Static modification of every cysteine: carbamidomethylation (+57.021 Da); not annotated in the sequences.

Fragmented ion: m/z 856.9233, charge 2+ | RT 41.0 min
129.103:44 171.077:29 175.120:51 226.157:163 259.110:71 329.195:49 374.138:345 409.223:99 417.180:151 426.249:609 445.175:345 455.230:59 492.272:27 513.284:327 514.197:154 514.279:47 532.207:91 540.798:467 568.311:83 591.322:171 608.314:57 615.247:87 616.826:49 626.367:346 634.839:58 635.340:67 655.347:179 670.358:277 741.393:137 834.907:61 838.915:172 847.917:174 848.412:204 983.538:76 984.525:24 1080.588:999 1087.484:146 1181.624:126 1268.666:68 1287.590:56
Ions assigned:
y1 175.120
int PK 226.157
b2 259.110
y3 329.195
b3 374.138
y4-NH3 409.223
a4 417.180
y4 426.249
b4 445.175
int PKND 455.230
y9++ 492.272
y5 513.284
b5-H2O 514.197
b5 532.207
y10++ 540.798
int PKNDI 568.311
y11++ 591.322
b6-H2O 615.247
y6 626.367
y12++ 634.839
y12++ M+1 635.340
int PKNDIS 655.347
y13++ 670.358
y7 741.393
parent-H2O++ 847.917
parent-NH3++ 848.412
y9 983.538
y10 1080.588
b10 1087.484
y12 1268.666
b12 1287.590
Candidate: [Gln->pyro-Glu]-QFDASTPKNDISPPGR
Confidence: almost certain
Modifications: cyclisation to pyroglutamate on the N-terminus | Elemental formula: C74H113N21O26 | Backbone bonds with an ion: 12 of 15 | Source protein: DNA excision repair protein ERCC-6-like (ERCC6L, Q2NKX8) | Position in protein: 1058-1073 | Organism: Homo sapiens | Measured neutral mass: 1711.832 Da

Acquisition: In terms of species, the sample is from Homo sapiens. Protein digestion was performed with trypsin. Fragmentation was done with HCD.